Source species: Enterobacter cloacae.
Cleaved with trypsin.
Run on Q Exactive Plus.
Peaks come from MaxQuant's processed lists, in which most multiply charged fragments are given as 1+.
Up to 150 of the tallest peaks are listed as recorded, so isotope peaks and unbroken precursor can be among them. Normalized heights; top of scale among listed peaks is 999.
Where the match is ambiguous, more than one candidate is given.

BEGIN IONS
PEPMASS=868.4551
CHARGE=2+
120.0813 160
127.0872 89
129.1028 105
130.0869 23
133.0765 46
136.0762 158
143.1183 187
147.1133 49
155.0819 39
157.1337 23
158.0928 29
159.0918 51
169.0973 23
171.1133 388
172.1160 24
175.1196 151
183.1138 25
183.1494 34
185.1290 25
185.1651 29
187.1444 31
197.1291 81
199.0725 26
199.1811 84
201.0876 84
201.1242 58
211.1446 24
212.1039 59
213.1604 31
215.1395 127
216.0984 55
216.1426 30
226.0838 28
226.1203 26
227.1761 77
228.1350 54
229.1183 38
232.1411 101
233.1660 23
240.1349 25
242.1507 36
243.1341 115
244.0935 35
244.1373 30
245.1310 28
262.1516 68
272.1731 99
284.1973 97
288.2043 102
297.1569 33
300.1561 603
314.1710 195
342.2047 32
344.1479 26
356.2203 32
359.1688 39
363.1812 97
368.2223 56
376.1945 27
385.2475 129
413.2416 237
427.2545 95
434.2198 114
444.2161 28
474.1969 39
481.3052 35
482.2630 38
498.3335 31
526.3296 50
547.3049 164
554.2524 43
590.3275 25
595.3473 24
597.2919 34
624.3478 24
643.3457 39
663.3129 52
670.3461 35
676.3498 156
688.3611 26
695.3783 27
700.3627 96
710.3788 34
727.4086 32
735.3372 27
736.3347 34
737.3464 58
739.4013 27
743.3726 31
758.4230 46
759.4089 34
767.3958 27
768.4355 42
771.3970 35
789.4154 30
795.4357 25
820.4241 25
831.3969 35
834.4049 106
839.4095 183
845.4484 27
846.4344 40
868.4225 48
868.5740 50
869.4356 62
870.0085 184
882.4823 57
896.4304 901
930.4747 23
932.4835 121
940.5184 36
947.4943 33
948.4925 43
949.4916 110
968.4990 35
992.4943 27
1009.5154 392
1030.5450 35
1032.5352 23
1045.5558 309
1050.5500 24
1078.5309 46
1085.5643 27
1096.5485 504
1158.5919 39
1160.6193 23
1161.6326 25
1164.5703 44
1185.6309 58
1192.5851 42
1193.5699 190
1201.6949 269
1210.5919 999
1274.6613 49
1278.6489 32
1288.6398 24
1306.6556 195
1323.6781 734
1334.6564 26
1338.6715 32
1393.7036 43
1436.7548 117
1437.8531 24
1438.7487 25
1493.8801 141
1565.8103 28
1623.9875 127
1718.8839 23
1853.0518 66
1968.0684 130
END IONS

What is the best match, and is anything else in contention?
VAEILNSLGYELAMGR
Match probability: 99%
Other contenders: none in contention

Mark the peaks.
1210.59 (y11), 896.43 (y8), 1323.68 (y12), 300.16 (b3), 1096.55 (y10), 1009.52 (y9), 171.11 (b2), 413.24 (b4), 314.17 (internal AEI), 1306.66 (y12-NH3), 1193.57 (y11-NH3), 143.12 (a2), 839.41 (y7), 547.30 (y5), 136.08 (imm. Y), 676.35 (y6), 175.12 (y1), 385.25 (a4), 215.14 (internal EI-CO), 1436.75 (y13), 243.13 (internal EI), 434.22 (y4), 232.14 (y2), 363.18 (y3), 427.25 (internal AEIL), 201.09 (internal AE), 199.18 (internal IL-CO), 227.18 (internal IL), 201.12 (internal SL), 228.14 (internal LN), 526.33 (b5), 1078.53 (y10-H2O), 1192.59 (y11-H2O), 710.38 (b7-NH3), 597.29 (y11-NH3++), 356.22 (internal EIL), 498.33 (a5), 244.14 (internal EI isotope), 216.14 (internal EI-CO isotope), 158.09 (y1-NH3), 1565.81 (y14), 992.49 (y9-NH3), 183.11 (internal SL-H2O), 185.13 (internal LA), 172.12 (b2 isotope), 157.13 (internal LA-CO)

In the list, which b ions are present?
b2, b3, b4 and b5.